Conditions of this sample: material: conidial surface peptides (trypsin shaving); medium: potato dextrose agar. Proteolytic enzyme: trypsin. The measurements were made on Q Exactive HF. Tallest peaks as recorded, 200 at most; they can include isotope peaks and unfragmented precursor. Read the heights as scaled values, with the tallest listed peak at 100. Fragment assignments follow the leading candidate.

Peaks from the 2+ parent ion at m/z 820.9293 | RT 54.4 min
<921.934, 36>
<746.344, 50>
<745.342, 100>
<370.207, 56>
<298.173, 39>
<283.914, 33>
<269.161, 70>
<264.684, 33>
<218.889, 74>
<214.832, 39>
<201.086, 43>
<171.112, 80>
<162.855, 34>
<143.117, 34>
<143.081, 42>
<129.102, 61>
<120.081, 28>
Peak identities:
- 269.16: y2 +HI
- 370.21: y3 +T
- 745.34: y6 +PYD
- 171.11: b2 +VA
- 143.12: a2
- 143.08: AA internal
- 201.09: AE internal
- 746.34: y6 13C
Rank 1: VAAETITPIPYDTHI
ID confidence: 0.75